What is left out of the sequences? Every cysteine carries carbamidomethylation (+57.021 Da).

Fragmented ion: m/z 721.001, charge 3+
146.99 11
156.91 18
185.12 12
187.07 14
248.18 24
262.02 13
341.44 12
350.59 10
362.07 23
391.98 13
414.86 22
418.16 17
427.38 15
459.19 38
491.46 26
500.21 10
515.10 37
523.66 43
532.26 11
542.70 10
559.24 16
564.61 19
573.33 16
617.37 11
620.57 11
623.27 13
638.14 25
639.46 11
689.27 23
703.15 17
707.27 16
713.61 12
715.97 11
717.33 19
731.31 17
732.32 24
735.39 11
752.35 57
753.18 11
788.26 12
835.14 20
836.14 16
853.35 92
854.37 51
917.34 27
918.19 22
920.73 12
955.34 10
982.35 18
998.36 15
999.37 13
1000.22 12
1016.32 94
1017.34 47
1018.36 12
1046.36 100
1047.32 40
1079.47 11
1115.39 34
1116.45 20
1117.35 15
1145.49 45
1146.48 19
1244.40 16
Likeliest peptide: ALRM[+15.9949]ENGEEVYTNFENTK (99%)
Molecular formula: C91H141N25O34S; Calculated monoisotopic mass: 2159.9793 Da; Bonds covered: 13 of 17; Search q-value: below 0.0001; Precursor neutral mass: 2159.981 Da
Peak labels: 146.99 (y1+) | 185.12 (b2+) | 248.18 (y2+) | 362.07 (y3+) | 427.38 (y7++) | 459.19 (b8++) | 523.66 (b9++) | 573.33 (b10++) | 617.37 (b5+) | 623.27 (y10++) | 638.14 (y5+) | 715.97 (y12++) | 731.31 (b6+) | 752.35 (y6+) | 753.18 (y6+ isotope) | 788.26 (b7+) | 853.35 (y7+) | 854.37 (y7+ isotope) | 917.34 (b8+) | 998.36 (y8-H2O+) | 1016.32 (y8+) | 1017.34 (y8+ isotope) | 1046.36 (b9+) | 1047.32 (b9+ isotope) | 1115.39 (y9+) | 1116.45 (y9+ isotope) | 1145.49 (b10+) | 1146.48 (b10+ isotope) | 1244.40 (y10+)

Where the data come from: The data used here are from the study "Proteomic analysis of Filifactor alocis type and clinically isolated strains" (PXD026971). Material from Filifactor alocis was analysed. Sample conditions: material: cells; medium: fastidious anaerobe agar; time: 3 days; extract: tryptic digest (PreOmics iST). Digestion was done with trypsin. These are HCD spectra acquired on Orbitrap Fusion. Fragments were measured at unit resolution, so match them within 0.5 m/z.